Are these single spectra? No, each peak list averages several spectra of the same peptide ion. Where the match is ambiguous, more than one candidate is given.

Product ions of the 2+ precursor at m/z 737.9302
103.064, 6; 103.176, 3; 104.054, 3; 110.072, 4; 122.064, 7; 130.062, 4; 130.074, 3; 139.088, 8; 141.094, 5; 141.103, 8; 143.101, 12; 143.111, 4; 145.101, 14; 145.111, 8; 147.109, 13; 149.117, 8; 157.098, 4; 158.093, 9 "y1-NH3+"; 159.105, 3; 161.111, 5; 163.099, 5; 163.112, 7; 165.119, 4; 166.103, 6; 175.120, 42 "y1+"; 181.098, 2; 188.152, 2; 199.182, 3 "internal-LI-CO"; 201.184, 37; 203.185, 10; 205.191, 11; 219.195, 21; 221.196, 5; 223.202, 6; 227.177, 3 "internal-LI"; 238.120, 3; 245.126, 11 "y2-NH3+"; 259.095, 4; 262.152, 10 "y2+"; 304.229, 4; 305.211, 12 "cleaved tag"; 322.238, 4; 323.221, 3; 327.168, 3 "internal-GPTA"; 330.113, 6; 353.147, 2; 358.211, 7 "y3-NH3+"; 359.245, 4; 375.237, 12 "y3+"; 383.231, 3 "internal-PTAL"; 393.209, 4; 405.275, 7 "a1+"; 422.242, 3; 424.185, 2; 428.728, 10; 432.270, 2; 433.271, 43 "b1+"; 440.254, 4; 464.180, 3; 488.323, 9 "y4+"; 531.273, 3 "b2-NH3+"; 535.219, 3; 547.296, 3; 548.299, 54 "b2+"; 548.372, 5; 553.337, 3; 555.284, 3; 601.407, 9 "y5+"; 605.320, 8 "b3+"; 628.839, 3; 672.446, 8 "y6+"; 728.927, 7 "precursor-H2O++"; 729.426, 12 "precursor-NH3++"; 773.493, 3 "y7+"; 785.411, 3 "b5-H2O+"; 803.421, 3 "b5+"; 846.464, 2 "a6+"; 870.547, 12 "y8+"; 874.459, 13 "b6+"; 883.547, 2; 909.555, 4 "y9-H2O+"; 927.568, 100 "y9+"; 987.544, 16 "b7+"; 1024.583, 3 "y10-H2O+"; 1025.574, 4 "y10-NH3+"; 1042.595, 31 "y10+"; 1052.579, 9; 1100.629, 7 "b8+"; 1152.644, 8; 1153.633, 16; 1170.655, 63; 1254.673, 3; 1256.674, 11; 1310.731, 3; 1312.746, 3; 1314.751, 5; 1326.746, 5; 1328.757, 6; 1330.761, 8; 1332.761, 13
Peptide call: (itraq8)-QDGPTALILSR
Confidence: 99%
Close rivals: none
Modifications: an iTRAQ 8-plex tag on the N-terminus
Molecular formula: C57[13C]7H111N18[15N]O20
Monoisotopic mass: 1473.8458 Da
Matched intensity: 50%
Protein's organism: Escherichia coli

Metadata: In terms of species, the sample is from Escherichia coli. Fragmentation method: HCD.